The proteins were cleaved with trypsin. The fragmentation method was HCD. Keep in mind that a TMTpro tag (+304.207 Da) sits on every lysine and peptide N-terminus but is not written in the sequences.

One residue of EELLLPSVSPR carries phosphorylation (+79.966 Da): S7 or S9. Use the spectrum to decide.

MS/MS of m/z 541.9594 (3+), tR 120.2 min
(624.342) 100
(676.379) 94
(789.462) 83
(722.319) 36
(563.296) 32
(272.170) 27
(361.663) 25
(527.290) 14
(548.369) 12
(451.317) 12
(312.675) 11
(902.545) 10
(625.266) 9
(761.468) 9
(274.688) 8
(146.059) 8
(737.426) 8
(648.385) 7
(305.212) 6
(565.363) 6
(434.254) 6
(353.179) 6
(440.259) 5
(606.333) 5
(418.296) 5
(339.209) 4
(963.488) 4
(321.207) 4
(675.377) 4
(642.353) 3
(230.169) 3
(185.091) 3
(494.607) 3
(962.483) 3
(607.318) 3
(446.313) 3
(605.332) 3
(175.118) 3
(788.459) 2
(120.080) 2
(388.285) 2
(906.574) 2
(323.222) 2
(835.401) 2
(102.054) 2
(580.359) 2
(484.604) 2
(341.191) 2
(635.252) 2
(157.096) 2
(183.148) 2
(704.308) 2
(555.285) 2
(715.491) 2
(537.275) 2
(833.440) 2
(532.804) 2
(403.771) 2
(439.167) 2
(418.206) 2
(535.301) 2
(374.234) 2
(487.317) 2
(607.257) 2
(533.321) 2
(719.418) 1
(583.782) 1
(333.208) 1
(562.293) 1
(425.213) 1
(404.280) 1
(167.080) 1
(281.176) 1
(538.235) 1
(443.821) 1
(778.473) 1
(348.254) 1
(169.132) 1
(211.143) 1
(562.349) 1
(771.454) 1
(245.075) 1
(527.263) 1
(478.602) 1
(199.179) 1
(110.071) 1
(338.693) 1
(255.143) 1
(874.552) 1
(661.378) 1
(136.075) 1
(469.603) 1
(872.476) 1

Take y(3) at 439.167 and y(4) at 538.235: this evidence fits S9 and not S7. The modification is located at S9, i.e. EELLLPSVS(+79.97)PR.

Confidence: confident
What each peak is: {"175.118": "y(1) +R", "272.170": "y(2) +P", "439.167": "y(3) +S(+79.97)", "538.235": "y(4) +V", "625.266": "y(5) +S", "722.319": "y(6) +P", "361.663": "y(6)^2+", "835.401": "y(7) +L", "418.206": "y(7)^2+", "434.254": "b(1) +E", "563.296": "b(2) +E", "676.379": "b(3) +L", "789.462": "b(4) +L", "902.545": "b(5) +L", "255.143": "y(2)-17", "341.191": "y(3)-98", "440.259": "y(4)-98", "527.290": "y(5)-98", "607.257": "y(5)-18", "624.342": "y(6)-98", "704.308": "y(6)-18", "312.675": "y(6)-98^2+", "737.426": "y(7)-98", "771.454": "b(4)-18", "535.301": "a(2)", "648.385": "a(3)", "761.468": "a(4)", "874.552": "a(5)", "157.096": "int(PS-28)", "167.080": "int(PS-18)", "183.148": "int(LP-28)", "185.091": "int(PS)", "211.143": "int(LP)", "102.054": "imm E", "305.212": "intact tag"}